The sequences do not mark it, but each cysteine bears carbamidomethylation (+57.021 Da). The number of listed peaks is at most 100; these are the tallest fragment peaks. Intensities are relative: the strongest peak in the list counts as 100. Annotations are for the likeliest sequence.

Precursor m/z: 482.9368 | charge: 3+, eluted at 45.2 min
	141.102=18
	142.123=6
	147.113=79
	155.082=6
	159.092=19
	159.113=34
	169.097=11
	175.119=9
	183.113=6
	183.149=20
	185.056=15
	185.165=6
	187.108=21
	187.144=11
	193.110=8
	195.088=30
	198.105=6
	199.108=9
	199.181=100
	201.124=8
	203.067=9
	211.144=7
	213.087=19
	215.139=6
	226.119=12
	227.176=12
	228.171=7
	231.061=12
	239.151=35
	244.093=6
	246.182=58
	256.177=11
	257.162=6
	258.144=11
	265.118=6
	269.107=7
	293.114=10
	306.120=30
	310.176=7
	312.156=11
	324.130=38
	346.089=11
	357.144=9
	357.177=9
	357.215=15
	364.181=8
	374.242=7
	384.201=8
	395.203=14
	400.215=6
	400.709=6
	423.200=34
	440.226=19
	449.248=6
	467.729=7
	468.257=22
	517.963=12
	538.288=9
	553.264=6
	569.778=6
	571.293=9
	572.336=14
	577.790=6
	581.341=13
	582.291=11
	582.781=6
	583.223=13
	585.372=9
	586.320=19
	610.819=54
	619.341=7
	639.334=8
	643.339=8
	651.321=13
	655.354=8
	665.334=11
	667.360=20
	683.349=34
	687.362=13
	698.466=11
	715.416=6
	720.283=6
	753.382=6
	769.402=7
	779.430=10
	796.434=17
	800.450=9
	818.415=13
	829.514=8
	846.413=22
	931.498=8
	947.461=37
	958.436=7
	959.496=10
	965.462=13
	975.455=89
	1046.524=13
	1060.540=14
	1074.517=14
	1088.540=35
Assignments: 147.113 (y1), 246.182 (y2), 538.288 (y4), 639.334 (y5), 753.382 (y6), 965.462 (y8), 610.819 (y10++), 667.360 (y11++), 227.176 (b2), 228.171 (y2-H2O), 357.215 (y3-H2O), 199.181 (a2), 468.257 (int. VRPD), 720.283 (int. PDNTYE)
Ranking:
  LIVRPDNTYEVK [0.99]
PTMs: none | Error: +0.5 ppm | Share of listed intensity explained: 26% | Measured neutral mass: 1445.789 Da | Cleavage: one end was not made by the enzyme | Order not fixed by the main ion series: V3-R4, P5-D6, Y9-E10

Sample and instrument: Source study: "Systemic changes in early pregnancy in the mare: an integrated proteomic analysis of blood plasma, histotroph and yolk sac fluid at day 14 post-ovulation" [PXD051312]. The sample originates from Equus caballus. The protein sample was treated with trypsin for digestion. Fragmentation was carried out by HCD.